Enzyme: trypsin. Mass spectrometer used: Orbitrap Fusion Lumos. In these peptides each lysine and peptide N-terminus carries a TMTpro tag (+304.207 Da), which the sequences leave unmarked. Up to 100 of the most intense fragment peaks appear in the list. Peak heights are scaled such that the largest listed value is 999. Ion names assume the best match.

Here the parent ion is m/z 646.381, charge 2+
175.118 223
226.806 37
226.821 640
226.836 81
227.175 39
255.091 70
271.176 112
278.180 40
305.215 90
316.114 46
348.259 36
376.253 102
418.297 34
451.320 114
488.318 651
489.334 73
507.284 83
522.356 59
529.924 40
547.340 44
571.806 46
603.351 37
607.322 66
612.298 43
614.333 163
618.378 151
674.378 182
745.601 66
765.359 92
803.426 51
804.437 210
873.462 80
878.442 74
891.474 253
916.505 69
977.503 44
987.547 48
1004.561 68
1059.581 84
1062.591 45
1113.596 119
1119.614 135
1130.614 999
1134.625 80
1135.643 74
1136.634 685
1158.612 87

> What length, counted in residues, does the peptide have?
A total of 9 residues.

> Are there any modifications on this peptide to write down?
None.

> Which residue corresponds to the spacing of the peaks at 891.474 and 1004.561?
The separation is 113.087, consistent with leucine or isoleucine (L/I) at residue mass 113.084.

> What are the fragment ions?
175.118,y_1
271.176,y_2-NH3
305.215,cleaved tag
316.114,internal-EAD
348.259,a_1
376.253,b_1
488.318,y_4
489.334,b_2
603.351,y_5
618.378,b_3
674.378,y_6
803.426,y_7
804.437,b_5
873.462,b_6-H2O
891.474,b_6
916.505,y_8
1004.561,b_7

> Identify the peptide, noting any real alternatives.
ALEADSILR (confidence 99%)

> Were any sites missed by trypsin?
There are none.

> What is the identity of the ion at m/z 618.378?
The peak at m/z 618.378 is b_3: the first 3 residues (ALE), charge 1+.

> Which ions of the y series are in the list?
y1, y4, y5, y6, y7 and y8.

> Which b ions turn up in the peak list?
b1, b2, b3, b5, b6 and b7.